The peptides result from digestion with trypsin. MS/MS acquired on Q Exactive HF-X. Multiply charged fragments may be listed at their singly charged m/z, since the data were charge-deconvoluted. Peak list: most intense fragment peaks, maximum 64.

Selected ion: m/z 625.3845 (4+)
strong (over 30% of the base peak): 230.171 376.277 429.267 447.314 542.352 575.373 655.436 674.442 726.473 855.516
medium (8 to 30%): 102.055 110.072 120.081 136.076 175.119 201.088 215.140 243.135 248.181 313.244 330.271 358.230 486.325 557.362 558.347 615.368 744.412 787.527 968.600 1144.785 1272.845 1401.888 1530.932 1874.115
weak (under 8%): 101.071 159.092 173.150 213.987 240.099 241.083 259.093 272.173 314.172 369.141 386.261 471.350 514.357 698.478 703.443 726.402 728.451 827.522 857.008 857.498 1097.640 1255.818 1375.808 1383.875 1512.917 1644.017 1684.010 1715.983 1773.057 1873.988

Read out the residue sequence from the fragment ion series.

From precursor m/z 625.3845 and charge 4+, the neutral mass comes to 2497.509 Da.

y series, C-terminal residue first, counted from water plus a proton (19.018):
y1 376.277: +357.259 = K(+229.16)
y2 447.314: +71.037 = A
y3 575.373: +128.059 = Q
y4 674.442: +99.069 = V
y5 787.527: +113.085 = L/I
y6 1144.785: +357.258 = K(+229.16)
y7 1272.845: +128.060 = Q
y8 1401.888: +129.043 = E
y9 1530.932: +129.044 = E
y10 1644.017: +113.085 = L/I
y11 1773.057: +129.040 = E
Spacing between the final y ion and MH+: 725.46 = a gap of unknown composition

In the b series, reading runs from the N-terminus and begins at a proton (1.007):
b1 358.230: +357.223 = Q with the terminal +229.16
b2 429.267: +71.037 = A
b3 542.352: +113.085 = L/I
b4 655.436: +113.084 = L/I
b5 726.473: +71.037 = A
b6 855.516: +129.043 = E
b7 968.600: +113.084 = L/I
b8 1097.640: +129.040 = E

With a calculated mass of 2497.509 Da, (tmt)-QALLAELEEQK(tmt)IVQAK(tmt) is the matched peptide. These steps cannot tell L from I.

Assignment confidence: 0.99
Interpreted peaks: 376.277 -> y1 +K(tmt), 447.314 -> y2 +A, 575.373 -> y3 +Q, 674.442 -> y4 +V, 787.527 -> y5 +I, 1144.785 -> y6 +K(tmt), 1272.845 -> y7 +Q, 1401.888 -> y8 +E, 1530.932 -> y9 +E, 1644.017 -> y10 +L, 1773.057 -> y11 +E, 615.368 -> y12+++ +A, 358.230 -> b1 +(tmt)-Q, 429.267 -> b2 +A, 542.352 -> b3 +L, 655.436 -> b4 +L, 726.473 -> b5 +A, 855.516 -> b6 +E, 968.600 -> b7 +L, 1097.640 -> b8 +E, 557.362 -> y3-H2O, 558.347 -> y3-NH3, 1255.818 -> y7-NH3, 1383.875 -> y8-H2O, 1512.917 -> y9-H2O, 514.357 -> a3, 698.478 -> a5, 827.522 -> a6, 201.088 -> internal AE, 215.140 -> internal EL-CO, 241.083 -> internal EE-H2O, 243.135 -> internal EL, 259.093 -> internal EE, 314.172 -> internal LAE, 471.350 -> internal K(tmt)I, 486.325 -> internal QK(tmt), 728.451 -> internal EQK(tmt)I, 744.412 -> internal EEQK(tmt), 101.071 -> imm Q, 102.055 -> imm E, 230.171 -> cleaved tag